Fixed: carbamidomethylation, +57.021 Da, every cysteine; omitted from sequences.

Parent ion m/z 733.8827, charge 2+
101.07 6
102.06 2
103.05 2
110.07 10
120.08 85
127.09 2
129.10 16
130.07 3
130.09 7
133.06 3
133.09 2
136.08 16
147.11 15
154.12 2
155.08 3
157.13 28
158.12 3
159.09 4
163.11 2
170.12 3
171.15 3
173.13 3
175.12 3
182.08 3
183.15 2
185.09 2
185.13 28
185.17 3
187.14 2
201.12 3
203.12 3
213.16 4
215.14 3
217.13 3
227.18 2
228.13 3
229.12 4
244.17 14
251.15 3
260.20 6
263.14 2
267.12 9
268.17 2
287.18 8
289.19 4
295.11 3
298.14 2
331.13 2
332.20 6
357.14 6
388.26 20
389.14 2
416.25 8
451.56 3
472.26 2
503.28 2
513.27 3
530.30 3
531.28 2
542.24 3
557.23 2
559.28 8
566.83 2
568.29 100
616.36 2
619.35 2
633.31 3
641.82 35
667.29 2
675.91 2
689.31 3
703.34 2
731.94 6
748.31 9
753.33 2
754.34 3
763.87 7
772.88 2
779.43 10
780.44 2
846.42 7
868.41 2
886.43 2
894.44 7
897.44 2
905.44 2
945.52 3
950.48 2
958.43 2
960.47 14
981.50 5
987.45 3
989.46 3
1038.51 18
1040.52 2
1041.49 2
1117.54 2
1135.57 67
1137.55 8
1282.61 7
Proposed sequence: ALFPGSDYIDQLK (confidence 99%)
Calculated mass: 1465.7453 Da; Intensity explained: 68%; Cleavages seen: 11 of 12; From protein: Mitogen-activated protein kinase 11 (MAPK11, Q15759); Residues the ladder does not order: A1-L2
Fragment matches: y10^2 at 568.29; imm(F) at 120.08; y10 at 1135.57; y11^2 at 641.82; b2 at 185.13; a2 at 157.13; y3 at 388.26; y9 at 1038.51; y1-H2O at 129.10; imm(Y) at 136.08; y1 at 147.11; y6 at 779.43; y10-H2O^2 at 559.28; y7 at 894.44; y1-NH3 at 130.09; y11 at 1282.61; b3 at 332.20; PGSD internal at 357.14; y2 at 260.20; imm(Q) at 101.07; y8 at 981.50; ID internal at 229.12; PG internal at 155.08; ID-CO internal at 201.12; y11-NH3^2 at 633.31; y5 at 616.36; PG-CO internal at 127.09; y10-H2O at 1117.54; y4 at 503.28

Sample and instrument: Organism of origin: Homo sapiens. Proteolytic enzyme: trypsin. Dissociation method: HCD.